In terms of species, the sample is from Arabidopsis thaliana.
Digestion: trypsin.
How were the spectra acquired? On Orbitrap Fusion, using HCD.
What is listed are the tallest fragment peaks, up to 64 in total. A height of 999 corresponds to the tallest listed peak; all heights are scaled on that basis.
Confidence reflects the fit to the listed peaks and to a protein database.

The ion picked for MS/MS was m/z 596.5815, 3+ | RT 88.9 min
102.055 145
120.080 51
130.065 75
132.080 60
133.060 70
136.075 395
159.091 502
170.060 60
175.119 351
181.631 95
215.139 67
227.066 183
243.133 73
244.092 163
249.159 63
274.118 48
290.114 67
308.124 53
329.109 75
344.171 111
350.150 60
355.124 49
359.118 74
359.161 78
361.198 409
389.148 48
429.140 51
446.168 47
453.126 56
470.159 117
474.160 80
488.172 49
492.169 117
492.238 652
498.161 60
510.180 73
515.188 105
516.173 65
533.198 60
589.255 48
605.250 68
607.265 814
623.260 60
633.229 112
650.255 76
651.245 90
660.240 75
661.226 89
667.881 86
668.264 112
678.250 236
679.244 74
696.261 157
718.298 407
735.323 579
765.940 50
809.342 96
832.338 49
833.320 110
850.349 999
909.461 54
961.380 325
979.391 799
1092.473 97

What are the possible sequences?
WSDGSYLEDQDMWR (99%)

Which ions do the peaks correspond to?
175.119 = y1 +R | 361.198 = y2 +W | 492.238 = y3 +M | 607.265 = y4 +D | 735.323 = y5 +Q | 850.349 = y6 +D | 979.391 = y7 +E | 1092.473 = y8 +L | 274.118 = b2 +WS | 389.148 = b3 +D | 446.168 = b4 +G | 533.198 = b5 +S | 696.261 = b6 +Y | 809.342 = b7 +L | 344.171 = y2-17 | 589.255 = y4-18 | 718.298 = y5-17 | 359.161 = y5-18^2+ | 832.338 = y6-18 | 833.320 = y6-17 | 961.380 = y7-18 | 515.188 = b5-18 | 678.250 = b6-18 | 668.264 = a6 | 215.139 = internal LE-28 | 243.133 = internal LE | 244.092 = internal DQ | 290.114 = internal GSY-18 | 308.124 = internal GSY | 359.118 = internal DQD | 102.055 = imm E | 136.075 = imm Y | 159.091 = imm W

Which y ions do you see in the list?
y1, y2, y3, y4, y5, y6, y7 and y8.

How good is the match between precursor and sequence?
The error is -1.7 ppm relative to the theoretical m/z of 596.5825.

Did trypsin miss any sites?
No, none.

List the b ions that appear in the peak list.
b2, b3, b4, b5, b6 and b7.